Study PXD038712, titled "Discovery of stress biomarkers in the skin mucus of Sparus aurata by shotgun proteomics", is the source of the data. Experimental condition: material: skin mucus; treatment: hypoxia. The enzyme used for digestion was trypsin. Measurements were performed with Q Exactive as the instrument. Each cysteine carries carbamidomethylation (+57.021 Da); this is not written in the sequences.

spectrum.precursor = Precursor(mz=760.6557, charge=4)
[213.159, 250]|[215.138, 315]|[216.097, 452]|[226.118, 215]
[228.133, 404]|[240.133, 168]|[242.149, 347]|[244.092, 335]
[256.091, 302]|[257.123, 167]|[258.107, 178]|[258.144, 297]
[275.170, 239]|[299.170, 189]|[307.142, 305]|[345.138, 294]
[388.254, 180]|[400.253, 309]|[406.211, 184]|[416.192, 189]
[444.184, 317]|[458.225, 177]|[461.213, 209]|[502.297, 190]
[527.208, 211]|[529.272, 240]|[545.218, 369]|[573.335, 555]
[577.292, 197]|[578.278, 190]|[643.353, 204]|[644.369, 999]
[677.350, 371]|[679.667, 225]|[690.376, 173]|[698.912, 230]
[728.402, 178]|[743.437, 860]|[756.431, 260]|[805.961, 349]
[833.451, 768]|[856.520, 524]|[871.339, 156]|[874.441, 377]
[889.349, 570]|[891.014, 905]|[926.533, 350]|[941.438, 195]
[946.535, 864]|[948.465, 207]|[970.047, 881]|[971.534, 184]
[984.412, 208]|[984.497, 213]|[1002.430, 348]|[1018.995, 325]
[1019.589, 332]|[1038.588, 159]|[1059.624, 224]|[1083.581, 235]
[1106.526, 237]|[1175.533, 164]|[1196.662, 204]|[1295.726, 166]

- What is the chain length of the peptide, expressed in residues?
  30 amino acid residues.

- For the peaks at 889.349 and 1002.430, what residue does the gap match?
  Subtraction gives 113.081, which matches the residue mass of leucine or isoleucine (L/I) (113.084).

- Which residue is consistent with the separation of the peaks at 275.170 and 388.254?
  The gap amounts to 113.084; the matching residue is leucine or isoleucine (L/I) at residue mass 113.084.

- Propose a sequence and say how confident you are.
  DSADGVSQELVSAGLVDGRDLVIVAANLQK
Chance of being right: 99%
Other contenders: nothing close

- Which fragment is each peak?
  {"int(LV)": 213.159, "int(SQ)": 216.097, "int(NL)": 228.133, "int(LQ)": 242.149, "int(ADG)": 244.092, "b3-H2O": 256.091, "int(AAN)": 257.123, "int(QE)": 258.107, "y2-NH3": 258.144, "y2": 275.170, "int(ANL)": 299.170, "int(SQE)": 345.138, "y3": 388.254, "int(DGRD)": 444.184, "int(SQEL)": 458.225, "y4": 502.297, "b6-H2O": 527.208, "b6": 545.218, "y5": 573.335, "y6": 644.369, "y13++": 698.912, "y7": 743.437, "y14++": 756.431, "y15++": 805.961, "y8": 856.520, "b9-H2O": 871.339, "b9": 889.349, "y17++": 891.014, "y18++": 926.533, "y19++": 970.047, "b10": 1002.430, "y20++": 1019.589}

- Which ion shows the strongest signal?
  The peak at m/z 644.369 is y6: the last 6 residues (AANLQK), charge 1+.